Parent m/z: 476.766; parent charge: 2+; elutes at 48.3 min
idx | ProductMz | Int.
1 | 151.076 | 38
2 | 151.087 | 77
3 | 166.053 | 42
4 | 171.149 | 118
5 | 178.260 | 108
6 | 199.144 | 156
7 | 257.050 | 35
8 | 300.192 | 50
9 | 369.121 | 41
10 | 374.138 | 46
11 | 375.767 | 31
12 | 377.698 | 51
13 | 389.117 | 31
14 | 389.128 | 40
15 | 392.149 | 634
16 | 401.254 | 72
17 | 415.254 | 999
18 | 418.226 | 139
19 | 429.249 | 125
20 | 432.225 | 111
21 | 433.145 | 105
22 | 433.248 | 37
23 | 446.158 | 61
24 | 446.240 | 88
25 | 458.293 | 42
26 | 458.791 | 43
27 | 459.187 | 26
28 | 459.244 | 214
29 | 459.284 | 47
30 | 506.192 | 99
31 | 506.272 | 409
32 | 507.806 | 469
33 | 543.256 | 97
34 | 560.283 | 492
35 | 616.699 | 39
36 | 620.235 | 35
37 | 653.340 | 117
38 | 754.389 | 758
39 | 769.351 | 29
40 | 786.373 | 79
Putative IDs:
- VVTFPRAY [fairly high]
Theoretical neutral mass: 951.5178 Da
Matched intensity: 31%
Bonds covered: 3 of 7
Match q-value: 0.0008
Assigned peaks:
* 754.389 = y6
* 506.272 = y4
* 199.144 = b2
* 418.226 = y7-H2O²⁺
* 429.249 = b4-H2O
* 171.149 = a2
* 653.340 = y5
* 377.698 = y6²⁺
* 300.192 = b3

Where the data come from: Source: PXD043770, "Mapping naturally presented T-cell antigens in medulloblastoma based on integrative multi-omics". The origin of the sample is Homo sapiens. Recorded for this sample: material: brain tumor tissue; clinical group: medulloblastoma; extract: HLA class I immunoprecipitation (W6/32). Protease: none. Run on Orbitrap Fusion Lumos, fragmented with CID.